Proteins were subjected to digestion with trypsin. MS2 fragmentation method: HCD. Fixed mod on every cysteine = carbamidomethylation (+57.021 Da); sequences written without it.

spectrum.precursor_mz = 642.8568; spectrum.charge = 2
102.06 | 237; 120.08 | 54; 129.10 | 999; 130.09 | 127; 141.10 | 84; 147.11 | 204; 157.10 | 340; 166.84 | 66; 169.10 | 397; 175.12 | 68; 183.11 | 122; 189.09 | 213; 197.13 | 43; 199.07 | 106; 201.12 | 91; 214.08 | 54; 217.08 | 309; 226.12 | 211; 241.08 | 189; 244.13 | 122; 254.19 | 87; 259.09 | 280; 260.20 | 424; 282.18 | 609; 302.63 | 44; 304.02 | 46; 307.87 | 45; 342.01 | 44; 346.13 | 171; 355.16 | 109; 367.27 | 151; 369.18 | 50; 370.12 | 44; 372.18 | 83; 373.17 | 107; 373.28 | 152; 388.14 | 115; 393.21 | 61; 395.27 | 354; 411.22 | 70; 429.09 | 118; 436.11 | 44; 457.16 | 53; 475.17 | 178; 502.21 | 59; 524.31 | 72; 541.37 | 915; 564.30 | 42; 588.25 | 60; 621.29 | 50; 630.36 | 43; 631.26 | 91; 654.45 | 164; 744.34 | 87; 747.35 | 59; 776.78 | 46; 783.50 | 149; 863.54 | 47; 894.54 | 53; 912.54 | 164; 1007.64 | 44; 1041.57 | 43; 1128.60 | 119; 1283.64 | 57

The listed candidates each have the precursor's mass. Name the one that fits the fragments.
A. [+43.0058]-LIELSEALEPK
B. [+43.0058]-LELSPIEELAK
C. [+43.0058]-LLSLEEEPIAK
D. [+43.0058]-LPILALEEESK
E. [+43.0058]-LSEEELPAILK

Option E, [+43.0058]-LSEEELPAILK. Series b and y, matched ions: 3 for A, 3 for B, 3 for C, 3 for D and 14 for E.

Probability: 99%
Peak identities:
immonium E 102.06
a1 129.10
y1-17 130.09
int. PA-28 141.10
y1 147.11
b1 157.10
int. PA 169.10
int. SE-28 189.09
int. SE-18 199.07
int. SE 217.08
b2-18 226.12
int. EE-18 241.08
b2 244.13
int. EE 259.09
y2 260.20
int. LPA 282.18
int. SEE 346.13
b3-18 355.16
int. EEE-18 370.12
int. EEL 372.18
b3 373.17
y3 373.28
int. EEE 388.14
int. LPAI 395.27
int. ELPA 411.22
int. SEEE 475.17
b4 502.21
y5 541.37
b5 631.26
y6 654.45
b6 744.34
y7 783.50
y8 912.54
y10 1128.60